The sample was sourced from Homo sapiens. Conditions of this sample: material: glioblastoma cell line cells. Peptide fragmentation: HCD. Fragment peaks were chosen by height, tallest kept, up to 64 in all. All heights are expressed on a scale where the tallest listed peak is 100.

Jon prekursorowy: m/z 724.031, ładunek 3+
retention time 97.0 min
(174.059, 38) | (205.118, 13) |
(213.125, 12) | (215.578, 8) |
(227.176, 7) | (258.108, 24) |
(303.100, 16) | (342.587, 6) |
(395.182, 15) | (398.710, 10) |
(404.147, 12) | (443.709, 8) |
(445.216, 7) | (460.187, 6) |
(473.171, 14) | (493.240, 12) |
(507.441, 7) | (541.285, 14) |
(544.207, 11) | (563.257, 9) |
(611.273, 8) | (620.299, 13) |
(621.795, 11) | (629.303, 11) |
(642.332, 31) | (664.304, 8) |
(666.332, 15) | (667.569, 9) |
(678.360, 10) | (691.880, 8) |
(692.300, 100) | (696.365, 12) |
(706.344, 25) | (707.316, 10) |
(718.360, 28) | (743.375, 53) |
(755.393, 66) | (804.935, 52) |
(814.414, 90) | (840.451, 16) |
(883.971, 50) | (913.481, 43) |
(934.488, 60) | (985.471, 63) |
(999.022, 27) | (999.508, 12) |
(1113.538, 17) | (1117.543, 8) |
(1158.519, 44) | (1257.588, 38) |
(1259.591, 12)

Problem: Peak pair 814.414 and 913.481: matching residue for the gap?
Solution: For a gap of 99.067, the match is valine (V), with residue mass 99.068.

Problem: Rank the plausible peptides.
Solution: [Acetyl]-METSAPRAGSQVVATTARHSA
Posterior probability: 0.99

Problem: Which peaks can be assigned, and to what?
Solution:
814.414,y8
934.488,y19++
743.375,y7
804.935,y16++
883.971,y18++
1158.519,b11
913.481,y9
1257.588,b12
174.059,b1
642.332,y6
718.360,precursor-NH3+++
999.022,y20++
303.100,b2
840.451,y17++
473.171,b4-H2O
541.285,y5
620.299,b12-H2O++
404.147,b3
544.207,b5-H2O
629.303,b12++
398.710,y8-H2O++
678.360,y14++
443.709,b8++

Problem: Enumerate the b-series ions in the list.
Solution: b1, b2, b3, b8, b11 and b12.

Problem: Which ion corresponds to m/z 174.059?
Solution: That peak, m/z 174.059, is b1: the first residue (M), charge 1+.